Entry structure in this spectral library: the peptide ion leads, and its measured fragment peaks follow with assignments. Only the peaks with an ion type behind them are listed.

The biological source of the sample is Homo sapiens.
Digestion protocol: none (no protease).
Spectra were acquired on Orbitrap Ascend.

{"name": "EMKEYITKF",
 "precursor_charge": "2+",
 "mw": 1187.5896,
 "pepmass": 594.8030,
 "masses": [120.081, 136.076, 233.096, 277.154, 294.182, 371.175, 389.186, 395.229, 500.217, 508.312, 518.229, 534.292, 663.282, 671.378, 681.291, 776.365, 794.377, 800.420, 877.417, 895.427, 928.512, 1023.522, 1059.554, 1188.595],
 "heights": [34, 60, 23, 7, 47, 7, 8, 32, 35, 8, 9, 12, 34, 33, 10, 37, 17, 27, 38, 16, 62, 33, 30, 100],
 "annotation": ["Imm-F", "Imm-Y", "a2", "y2-NH3", "y2", "b3-H2O", "b3", "y3", "b4-H2O", "y4", "b4", "int KEYI", "b5-H2O", "y5", "b5", "b6-H2O", "b6", "y6", "b7-H2O", "b7", "y7", "b8", "y8", "precursor"]}
Reliability: very high

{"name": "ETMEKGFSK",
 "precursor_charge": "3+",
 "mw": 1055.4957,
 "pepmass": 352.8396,
 "masses": [120.081, 129.102, 130.087, 147.113, 234.145, 275.156, 381.213, 438.235, 566.329, 677.364, 695.377, 826.415],
 "heights": [23, 91, 26, 17, 46, 11, 11, 77, 48, 100, 57, 33],
 "annotation": ["Imm-F", "y1-H2O", "y1-NH3", "y1", "y2", "y5-NH3^2", "y3", "y4", "y5", "y6-H2O", "y6", "y7"]}
Reliability: very high